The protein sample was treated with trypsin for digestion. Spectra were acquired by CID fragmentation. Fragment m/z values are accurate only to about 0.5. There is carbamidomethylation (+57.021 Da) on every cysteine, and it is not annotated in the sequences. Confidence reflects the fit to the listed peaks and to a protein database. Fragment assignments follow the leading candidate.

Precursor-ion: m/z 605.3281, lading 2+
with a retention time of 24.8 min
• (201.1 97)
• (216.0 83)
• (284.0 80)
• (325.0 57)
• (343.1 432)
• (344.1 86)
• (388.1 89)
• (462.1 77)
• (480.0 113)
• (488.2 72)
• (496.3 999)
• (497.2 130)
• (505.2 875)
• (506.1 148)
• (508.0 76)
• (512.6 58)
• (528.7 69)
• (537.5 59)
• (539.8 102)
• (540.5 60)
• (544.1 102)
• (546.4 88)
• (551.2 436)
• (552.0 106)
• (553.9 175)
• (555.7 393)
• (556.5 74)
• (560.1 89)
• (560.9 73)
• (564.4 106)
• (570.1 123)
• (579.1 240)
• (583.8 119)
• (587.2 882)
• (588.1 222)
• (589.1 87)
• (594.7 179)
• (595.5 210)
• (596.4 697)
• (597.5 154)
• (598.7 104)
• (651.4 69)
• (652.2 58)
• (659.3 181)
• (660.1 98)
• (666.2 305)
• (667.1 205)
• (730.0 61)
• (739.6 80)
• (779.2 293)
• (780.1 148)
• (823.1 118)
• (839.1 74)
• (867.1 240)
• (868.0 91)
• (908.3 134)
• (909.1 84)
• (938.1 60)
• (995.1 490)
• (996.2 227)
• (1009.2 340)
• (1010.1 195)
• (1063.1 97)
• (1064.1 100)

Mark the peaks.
[(201.1, "b2"), (284.0, "b3-H2O"), (325.0, "y3-H2O"), (343.1, "y3"), (462.1, "y4-H2O"), (480.0, "y4"), (496.3, "y9-H2O^2"), (505.2, "y9^2"), (544.1, "b5"), (551.2, "y5"), (555.7, "y10^2"), (596.4, "precursor-H2O^2"), (659.3, "b6"), (666.2, "y6"), (730.0, "b7"), (779.2, "y7"), (780.1, "y7 M+1"), (839.1, "a8"), (867.1, "b8"), (868.0, "b8 M+1"), (908.3, "y8"), (909.1, "y8 M+1"), (1009.2, "y9"), (1010.1, "y9 M+1")]

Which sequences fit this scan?
VTTELDAHPVK
Confidence: 99%
Close rivals: none

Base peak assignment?
The peak at m/z 496.3 is the ion y9-H2O^2, which here means the last 9 residues (TELDAHPVK), charge 2+ after loss of water.

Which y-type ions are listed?
y3, y4, y5, y6, y7, y8, y9 and y10.

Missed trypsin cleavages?
No site was missed.

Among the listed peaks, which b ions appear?
b2, b5, b6, b7 and b8.